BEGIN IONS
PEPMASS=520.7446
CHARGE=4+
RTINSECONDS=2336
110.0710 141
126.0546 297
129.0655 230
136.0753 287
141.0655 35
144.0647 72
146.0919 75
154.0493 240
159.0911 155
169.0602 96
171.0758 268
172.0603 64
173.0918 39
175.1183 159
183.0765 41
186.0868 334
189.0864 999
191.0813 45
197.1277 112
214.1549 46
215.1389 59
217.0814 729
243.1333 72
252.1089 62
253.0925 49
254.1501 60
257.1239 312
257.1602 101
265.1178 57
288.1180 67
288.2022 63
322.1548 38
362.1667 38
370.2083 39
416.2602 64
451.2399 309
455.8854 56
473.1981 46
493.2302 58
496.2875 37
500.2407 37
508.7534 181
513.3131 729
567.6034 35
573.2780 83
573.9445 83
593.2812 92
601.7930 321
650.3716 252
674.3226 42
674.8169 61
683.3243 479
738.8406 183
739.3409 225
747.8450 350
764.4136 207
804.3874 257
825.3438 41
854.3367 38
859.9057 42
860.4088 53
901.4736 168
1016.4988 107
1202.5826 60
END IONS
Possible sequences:
* SEAGQIEYWDHNHPQIR (99%)
Chemical formula: C91H130N28O29
Monoisotopic mass: 2078.9559 Da
Matched intensity: 81%
Cleavages seen: 14 of 16
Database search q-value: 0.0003
Peak labels: 110.0710: imm(H), 129.0655: internal-AG, 136.0753: imm(Y), 159.0911: imm(W), 175.1183: y1+, 186.0868: internal-GQ, 189.0864: a2+, 215.1389: internal-IE-CO, 217.0814: b2+, 243.1333: internal-IE, 252.1089: internal-HN, 253.0925: internal-DH, 257.1239: internal-AGQ, 257.1602: y4++, 288.1180: b3+, 288.2022: y2+, 370.2083: internal-AGQI, 416.2602: y3+, 451.2399: y7++, 455.8854: y10+++, 473.1981: b5+, 496.2875: y4-NH3+, 500.2407: y8-NH3++, 508.7534: y8++, 513.3131: y4+, 593.2812: y9-NH3++, 601.7930: y9++, 650.3716: y5+, 674.3226: y10-H2O++, 674.8169: y10-NH3++, 683.3243: y10++, 738.8406: y11-H2O++, 739.3409: y11-H2O++ isotope, 747.8450: y11++, 764.4136: y6+, 804.3874: y12++, 859.9057: y13-NH3++, 860.4088: y13-NH3++ isotope, 901.4736: y7+, 1016.4988: y8+, 1202.5826: y9+

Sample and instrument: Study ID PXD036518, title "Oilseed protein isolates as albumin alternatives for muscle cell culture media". Recorded for this sample: organism: Brassica napus; material: rapeseed protein isolate; extract: alkaline extraction, acid precipitation, soluble at pH 7.2, ultrafiltration 3 kDa. The sample was digested using trypsin. Spectra from Orbitrap Exploris 480, fragmentation method HCD.